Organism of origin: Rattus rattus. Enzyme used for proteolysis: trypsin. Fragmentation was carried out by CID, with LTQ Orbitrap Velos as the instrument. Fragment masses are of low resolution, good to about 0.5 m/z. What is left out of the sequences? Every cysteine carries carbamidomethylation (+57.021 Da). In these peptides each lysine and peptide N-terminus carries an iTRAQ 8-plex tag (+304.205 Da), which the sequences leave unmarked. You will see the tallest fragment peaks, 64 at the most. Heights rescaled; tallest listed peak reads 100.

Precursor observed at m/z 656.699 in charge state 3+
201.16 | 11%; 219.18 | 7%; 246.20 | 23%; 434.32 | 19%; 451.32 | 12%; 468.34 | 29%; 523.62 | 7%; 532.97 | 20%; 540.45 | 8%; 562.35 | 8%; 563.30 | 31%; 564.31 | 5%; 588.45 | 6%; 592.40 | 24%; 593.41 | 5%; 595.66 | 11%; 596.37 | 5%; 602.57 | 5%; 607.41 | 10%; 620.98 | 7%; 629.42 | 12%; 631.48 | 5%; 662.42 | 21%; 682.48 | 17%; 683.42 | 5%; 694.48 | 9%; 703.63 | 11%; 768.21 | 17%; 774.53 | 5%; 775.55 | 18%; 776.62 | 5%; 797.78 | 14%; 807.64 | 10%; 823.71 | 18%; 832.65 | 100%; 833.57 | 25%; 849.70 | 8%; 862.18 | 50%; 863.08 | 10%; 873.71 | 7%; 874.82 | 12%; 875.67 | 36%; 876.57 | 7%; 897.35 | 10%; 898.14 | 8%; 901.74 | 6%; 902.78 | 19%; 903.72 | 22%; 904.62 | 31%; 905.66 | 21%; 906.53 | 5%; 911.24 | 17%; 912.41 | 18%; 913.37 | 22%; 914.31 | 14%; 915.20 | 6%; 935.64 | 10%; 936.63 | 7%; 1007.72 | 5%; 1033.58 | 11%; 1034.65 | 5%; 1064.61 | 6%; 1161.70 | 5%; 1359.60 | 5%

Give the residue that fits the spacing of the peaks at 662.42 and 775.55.
For a gap of 113.13, the match is leucine or isoleucine (L/I), with residue mass 113.08.

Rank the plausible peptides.
EEVLEEGAKEAR
Reliability: confident, 99%

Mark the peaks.
- y(2), 246.20
- b(1), 434.32
- y(6)^2, 468.34
- y(7)^2, 532.97
- b(2), 563.30
- b(2) iso1, 564.31
- y(8)-H2O^2, 588.45
- b(3), 662.42
- y(10)-H2O^2, 694.48
- y(10)^2, 703.63
- y(11)^2, 768.21
- b(4), 775.55
- b(4) iso1, 776.62
- b(9)^2, 797.78
- y(4), 807.64
- b(10)^2, 862.18
- b(11)^2, 897.35
- b(5), 904.62
- b(5) iso1, 905.66
- y(6), 935.64
- y(6) iso1, 936.63
- b(6), 1033.58
- b(6) iso1, 1034.65
- y(7), 1064.61
- b(8), 1161.70

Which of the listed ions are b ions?
b1, b2, b3, b4, b5, b6, b8, b9, b10 and b11.

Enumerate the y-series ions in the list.
y2, y4, y6, y7, y10 and y11.

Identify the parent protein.
Microtubule-associated protein 1A (Map1a, P34926, Rattus norvegicus), residues 338 to 349; number of other genes with the same peptide: 2.

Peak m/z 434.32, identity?
m/z 434.32 is identified as b(1), representing the first residue (E), charge 1+.